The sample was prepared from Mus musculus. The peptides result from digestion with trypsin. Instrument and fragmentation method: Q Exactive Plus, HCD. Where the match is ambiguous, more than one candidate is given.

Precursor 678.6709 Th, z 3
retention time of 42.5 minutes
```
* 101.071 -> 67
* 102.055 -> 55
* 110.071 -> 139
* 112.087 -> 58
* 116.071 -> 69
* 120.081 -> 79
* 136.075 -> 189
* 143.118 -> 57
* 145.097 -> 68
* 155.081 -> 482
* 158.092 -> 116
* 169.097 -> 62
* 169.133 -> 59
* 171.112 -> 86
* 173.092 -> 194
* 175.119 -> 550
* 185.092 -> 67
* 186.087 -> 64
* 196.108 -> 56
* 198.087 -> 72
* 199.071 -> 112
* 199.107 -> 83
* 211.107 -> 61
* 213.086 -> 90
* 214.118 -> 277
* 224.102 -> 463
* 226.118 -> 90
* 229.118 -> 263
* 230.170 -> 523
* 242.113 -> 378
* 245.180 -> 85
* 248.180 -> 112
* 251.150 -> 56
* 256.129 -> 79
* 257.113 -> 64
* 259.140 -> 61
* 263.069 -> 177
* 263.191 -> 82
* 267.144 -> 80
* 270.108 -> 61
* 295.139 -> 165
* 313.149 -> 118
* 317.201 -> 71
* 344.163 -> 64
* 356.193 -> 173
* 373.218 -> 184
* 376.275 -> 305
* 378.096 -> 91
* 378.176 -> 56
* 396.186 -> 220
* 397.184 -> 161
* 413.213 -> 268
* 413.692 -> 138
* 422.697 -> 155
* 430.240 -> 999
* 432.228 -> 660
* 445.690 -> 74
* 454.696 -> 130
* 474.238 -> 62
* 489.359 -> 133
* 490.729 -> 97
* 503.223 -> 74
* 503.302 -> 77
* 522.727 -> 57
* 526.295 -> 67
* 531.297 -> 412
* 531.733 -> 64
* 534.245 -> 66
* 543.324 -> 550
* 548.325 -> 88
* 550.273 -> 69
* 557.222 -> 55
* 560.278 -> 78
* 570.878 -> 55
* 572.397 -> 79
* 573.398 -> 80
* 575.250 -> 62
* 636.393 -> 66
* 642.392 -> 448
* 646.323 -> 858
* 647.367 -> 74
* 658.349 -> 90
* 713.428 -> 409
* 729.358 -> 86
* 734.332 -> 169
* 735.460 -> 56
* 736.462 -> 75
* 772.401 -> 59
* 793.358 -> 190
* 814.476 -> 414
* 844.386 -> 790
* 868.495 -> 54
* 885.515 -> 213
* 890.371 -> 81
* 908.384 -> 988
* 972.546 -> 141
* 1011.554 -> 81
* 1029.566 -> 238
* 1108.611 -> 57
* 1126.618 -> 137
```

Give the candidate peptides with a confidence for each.
[+229.1629]-SDVDM[+15.9949]DPGSATAVLGPTR
How sure: 0.99

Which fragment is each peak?
- R-NH3 immonium, 112.087
- internal-AV-CO, 143.118
- internal-AT-CO, 145.097
- internal-PG, 155.081
- y1-NH3, 158.092
- internal-AV, 171.112
- internal-AT, 173.092
- y1, 175.119
- internal-DP-CO, 185.092
- internal-PT, 199.107
- internal-DP, 213.086
- internal-PGS-H2O, 224.102
- tag ion, 230.170
- internal-PGS, 242.113
- internal-GPT, 256.129
- y2-NH3, 259.140
- internal-DM[+15.9949], 263.069
- internal-DPG, 270.108
- internal-PGSA, 313.149
- b1, 317.201
- y3-NH3, 356.193
- y3, 373.218
- internal-DM[+15.9949]D, 378.096
- y4-NH3, 413.213
- y4, 430.240
- b2, 432.228
- a3, 503.302
- y5-NH3, 526.295
- b3, 531.297
- y5, 543.324
- y6, 642.392
- b4, 646.323
- y7, 713.428
- b5-CH4SO, 729.358
- b5, 793.358
- y8, 814.476
- b6-CH4SO, 844.386
- y9, 885.515
- b6-H2O, 890.371
- b6, 908.384
- y10, 972.546
- y11-H2O, 1011.554
- y11, 1029.566
- y12-H2O, 1108.611
- y12, 1126.618

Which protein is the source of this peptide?
Isoform 5 of Rho guanine nucleotide exchange factor 1 (Arhgef1, Q61210-5), residues 412 to 429; number of other genes with the same peptide: 1.

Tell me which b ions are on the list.
b1, b2, b3, b4, b5 and b6.

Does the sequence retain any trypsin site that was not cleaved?
Zero missed sites.